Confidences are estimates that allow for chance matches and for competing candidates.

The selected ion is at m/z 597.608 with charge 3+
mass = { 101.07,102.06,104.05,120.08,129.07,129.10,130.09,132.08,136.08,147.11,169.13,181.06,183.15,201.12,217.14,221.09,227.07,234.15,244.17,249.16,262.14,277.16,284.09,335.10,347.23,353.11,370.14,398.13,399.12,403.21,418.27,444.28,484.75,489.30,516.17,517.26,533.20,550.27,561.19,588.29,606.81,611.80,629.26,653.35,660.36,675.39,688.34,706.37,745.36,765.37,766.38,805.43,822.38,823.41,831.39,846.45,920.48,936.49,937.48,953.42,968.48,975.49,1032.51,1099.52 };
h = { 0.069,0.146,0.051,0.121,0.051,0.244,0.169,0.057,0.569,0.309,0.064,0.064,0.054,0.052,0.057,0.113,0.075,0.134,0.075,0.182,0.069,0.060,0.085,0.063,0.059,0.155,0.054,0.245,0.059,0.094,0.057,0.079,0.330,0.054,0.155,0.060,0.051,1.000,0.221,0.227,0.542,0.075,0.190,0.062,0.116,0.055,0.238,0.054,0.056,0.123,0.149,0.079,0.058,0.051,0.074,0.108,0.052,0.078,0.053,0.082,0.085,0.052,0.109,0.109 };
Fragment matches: 102.06 -> a1 | 104.05 -> immonium M | 129.10 -> y1-H2O | 130.09 -> y1-NH3 | 136.08 -> immonium Y | 147.11 -> y1 | 227.07 -> b2-H2O | 249.16 -> int. YI-CO | 262.14 -> y2 | 277.16 -> int. YI | 284.09 -> b3-H2O | 398.13 -> b4-H2O | 399.12 -> b4-NH3 | 403.21 -> y8(2+) | 484.75 -> y9(2+) | 550.27 -> y10(2+) | 561.19 -> b5-H2O | 606.81 -> y11(2+) | 688.34 -> y12(2+) | 745.36 -> y13(2+) | 822.38 -> y15-H2O(2+) | 831.39 -> y15(2+) | 968.48 -> y9 | 1099.52 -> y10
Assignment: EN(+0.98)GNYIMYARATSGDK - almost certain, 99%
PTMs: deamidation on N2
Chemical formula: C75H115N21O28S
Calculated monoisotopic mass: 1789.7941 Da
Protein: Disintegrin and metalloproteinase domain-containing protein 10 (ADAM10, O14672)
Protein positions: 411-426
Protein's organism: Homo sapiens
Order taken from the database: N2-G3, A9-G14
Likely also present: YGEGNWAAISK/2 at m/z 598.29, with 221.09 -> b2 | 234.15 -> y2 | 347.23 -> y3 | 418.27 -> y4 | 489.30 -> y5 | 675.39 -> y6 | 846.45 -> y8 | 975.49 -> y9 | 1032.51 -> y10

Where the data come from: Source species: Homo sapiens. The digesting enzyme was trypsin. The fragments were produced by HCD.